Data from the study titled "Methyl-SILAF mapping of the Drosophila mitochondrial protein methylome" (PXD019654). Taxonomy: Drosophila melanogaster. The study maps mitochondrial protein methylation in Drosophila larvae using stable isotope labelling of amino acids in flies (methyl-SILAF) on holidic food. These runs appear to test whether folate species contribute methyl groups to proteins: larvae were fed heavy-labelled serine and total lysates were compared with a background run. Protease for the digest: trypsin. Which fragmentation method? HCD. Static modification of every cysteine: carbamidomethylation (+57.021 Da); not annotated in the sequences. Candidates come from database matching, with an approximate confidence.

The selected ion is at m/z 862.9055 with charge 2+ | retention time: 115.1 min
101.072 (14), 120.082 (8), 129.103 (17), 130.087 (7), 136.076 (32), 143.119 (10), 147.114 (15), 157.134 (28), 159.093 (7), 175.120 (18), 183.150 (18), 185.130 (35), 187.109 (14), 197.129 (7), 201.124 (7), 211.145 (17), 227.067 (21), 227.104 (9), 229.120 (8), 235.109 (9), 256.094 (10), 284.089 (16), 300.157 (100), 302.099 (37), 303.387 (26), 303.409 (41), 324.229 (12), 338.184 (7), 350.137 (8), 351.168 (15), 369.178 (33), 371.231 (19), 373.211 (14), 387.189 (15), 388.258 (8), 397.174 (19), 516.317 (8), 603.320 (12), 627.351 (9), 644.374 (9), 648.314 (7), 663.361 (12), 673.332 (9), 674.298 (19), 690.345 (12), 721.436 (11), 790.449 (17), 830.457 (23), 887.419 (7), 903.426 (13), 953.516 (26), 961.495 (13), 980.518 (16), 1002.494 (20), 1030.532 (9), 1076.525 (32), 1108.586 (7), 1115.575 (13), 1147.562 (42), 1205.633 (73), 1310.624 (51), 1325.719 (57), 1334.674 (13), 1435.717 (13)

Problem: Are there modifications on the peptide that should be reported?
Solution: Nope.

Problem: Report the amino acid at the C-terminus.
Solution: It is lysine (K).

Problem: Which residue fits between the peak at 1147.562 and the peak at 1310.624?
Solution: For a gap of 163.062, the match is tyrosine (Y), with residue mass 163.063.

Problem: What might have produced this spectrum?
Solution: EDGIYADMWQQQLK (confidence 0.99)

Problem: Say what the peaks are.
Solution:
1310.624	y10
1147.562	y9
302.099	b3
136.076	immonium Y
1076.525	y8
830.457	y6
227.067	b2-H2O
371.231	y3-NH3
397.174	b4-H2O
129.103	y1-H2O
284.089	b3-H2O
147.114	y1
101.072	immonium Q
961.495	y7
644.374	y5
627.351	y5-NH3
516.317	y4
350.137	internal YAD
388.258	y3
130.087	y1-NH3
159.093	immonium W
Probably mixed in: ALDVPLIVTEHYPEK, charge 2, m/z 862.47; its peaks: b2 185.130, b3 300.157, y3 373.211, y5 673.332, y7 903.426, y8 1002.494, y9 1115.575, y11 1325.719